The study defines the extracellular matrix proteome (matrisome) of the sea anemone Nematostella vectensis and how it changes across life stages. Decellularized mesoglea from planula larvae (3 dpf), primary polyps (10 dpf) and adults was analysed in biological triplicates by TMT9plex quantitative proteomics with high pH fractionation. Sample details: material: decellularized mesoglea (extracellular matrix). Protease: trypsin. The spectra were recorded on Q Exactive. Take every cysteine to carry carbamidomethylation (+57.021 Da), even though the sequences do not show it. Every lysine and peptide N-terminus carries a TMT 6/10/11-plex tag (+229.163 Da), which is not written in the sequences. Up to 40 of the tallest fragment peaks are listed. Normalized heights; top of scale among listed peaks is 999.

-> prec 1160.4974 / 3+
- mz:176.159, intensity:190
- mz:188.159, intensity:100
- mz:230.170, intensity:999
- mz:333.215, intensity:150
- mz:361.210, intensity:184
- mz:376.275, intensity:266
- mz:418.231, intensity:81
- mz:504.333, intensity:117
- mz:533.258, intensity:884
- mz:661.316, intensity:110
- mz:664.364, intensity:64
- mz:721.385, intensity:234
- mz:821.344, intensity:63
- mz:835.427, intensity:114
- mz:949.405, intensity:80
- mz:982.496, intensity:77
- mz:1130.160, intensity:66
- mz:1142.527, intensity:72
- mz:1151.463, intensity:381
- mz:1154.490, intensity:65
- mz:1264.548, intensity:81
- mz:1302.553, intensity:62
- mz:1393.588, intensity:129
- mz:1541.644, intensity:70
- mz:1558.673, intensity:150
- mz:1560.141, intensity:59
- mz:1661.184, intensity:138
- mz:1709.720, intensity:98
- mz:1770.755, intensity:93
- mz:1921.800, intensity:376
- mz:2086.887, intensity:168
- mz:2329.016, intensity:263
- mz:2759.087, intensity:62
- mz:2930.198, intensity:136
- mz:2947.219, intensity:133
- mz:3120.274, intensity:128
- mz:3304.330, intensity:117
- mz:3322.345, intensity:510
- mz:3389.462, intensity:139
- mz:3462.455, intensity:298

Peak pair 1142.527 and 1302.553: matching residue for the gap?
The difference is 160.026, which corresponds to cysteine (C) with carbamidomethylation, residue mass 160.031.

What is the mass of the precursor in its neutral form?
Applying (m/z − 1.00728) × 3 yields 3478.470 Da.

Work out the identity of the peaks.
376.275 (y1 +K); 504.333 (y2 +Q); 664.364 (y3 +C); 721.385 (y4 +G); 835.427 (y5 +N); 982.496 (y6 +F); 1142.527 (y7 +C); 1302.553 (y8 +C); 1558.673 (y10 +QQ); 1770.755 (y12 +PN[Deamidated]); 2086.887 (y14 +CR); 2329.016 (y16 +IE); 2947.219 (y21); 1560.141 (y23^2 +GD); 361.210 (b1 +M); 418.231 (b2 +G); 533.258 (b3 +D); 661.316 (b4 +Q); 821.344 (b5 +C); 949.405 (b6 +Q); 1151.463 (b8 +SD); 1264.548 (b9 +I); 1393.588 (b10 +E); 1709.720 (b12 +CR); 1921.800 (b14 +PN[Deamidated]); 2759.087 (b20); 1541.644 (y10-NH3); 2930.198 (y21-NH3); 333.215 (a1); 1154.490 (parent-H2O^3); 230.170 (tag ion)

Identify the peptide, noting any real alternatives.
{"MGDQCQSDIECRPN[Deamidated]QQCCFNGCQK": "98%"}

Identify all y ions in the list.
y1, y2, y3, y4, y5, y6, y7, y8, y10, y12, y14, y16, y21 and y23.

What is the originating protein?
WAP domain-containing protein (NEMVEDRAFT_v1g113727, A7SCV5), residues 183 to 206.

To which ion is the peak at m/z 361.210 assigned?
The peak at m/z 361.210 is b1: the first residue (M), charge 1+.

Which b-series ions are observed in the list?
b1, b2, b3, b4, b5, b6, b8, b9, b10, b12, b14 and b20.